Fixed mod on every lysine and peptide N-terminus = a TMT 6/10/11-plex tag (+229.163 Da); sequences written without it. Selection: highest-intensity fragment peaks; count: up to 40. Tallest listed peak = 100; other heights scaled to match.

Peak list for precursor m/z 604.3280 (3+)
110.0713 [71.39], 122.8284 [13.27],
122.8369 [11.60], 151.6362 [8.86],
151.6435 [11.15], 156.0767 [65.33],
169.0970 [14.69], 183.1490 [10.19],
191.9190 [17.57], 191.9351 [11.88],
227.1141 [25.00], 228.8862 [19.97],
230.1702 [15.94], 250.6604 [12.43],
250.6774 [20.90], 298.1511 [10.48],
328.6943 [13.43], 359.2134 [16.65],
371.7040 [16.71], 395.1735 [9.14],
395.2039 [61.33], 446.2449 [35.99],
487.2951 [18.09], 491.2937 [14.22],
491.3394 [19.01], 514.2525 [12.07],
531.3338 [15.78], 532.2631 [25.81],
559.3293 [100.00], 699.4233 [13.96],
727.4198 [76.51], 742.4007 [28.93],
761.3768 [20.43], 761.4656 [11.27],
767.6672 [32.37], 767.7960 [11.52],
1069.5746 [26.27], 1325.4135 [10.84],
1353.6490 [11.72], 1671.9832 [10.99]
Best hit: ESIPALNDPLHPAAH
Match confidence: 99%
Elemental formula: C78[13C]4H128N21[15N]O24 | Monoisotopic mass: 1809.9576 Da | Mass error: +2.5 ppm | Matched intensity: 65% | Measured neutral mass: 1809.962 Da | Residues whose order the peaks leave open: P4-A5, L6-D8, P9-L10
Marked peaks: 156.0767 (y1+); 227.1141 (y2+); 298.1511 (y3+); 395.2039 (y4+); 532.2631 (y5+); 742.4007 (y7+); 371.7040 (y7++); 359.2134 (b1+); 446.2449 (b2+); 559.3293 (b3+); 727.4198 (b5+); 1069.5746 (b8+); 531.3338 (a3+); 699.4233 (a5+); 169.0970 (int(PA)); 110.0713 (Imm-H); 230.1702 (whole tag)

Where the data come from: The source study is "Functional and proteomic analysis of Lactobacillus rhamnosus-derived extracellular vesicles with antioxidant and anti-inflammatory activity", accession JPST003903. The sample material stems from Lacticaseibacillus rhamnosus. The sample: strain: BS-Pro-8 (KCTC 15876BP); material: bacterial vesicles (extracellular vesicles and cell-derived vesicles, pooled); method: TMT 6-plex, nano-LC C18, Orbitrap Exploris 480; tmt channels: extracellular vesicles and cell-derived vesicles. Digestion enzyme: trypsin. The spectra were recorded with HCD fragmentation.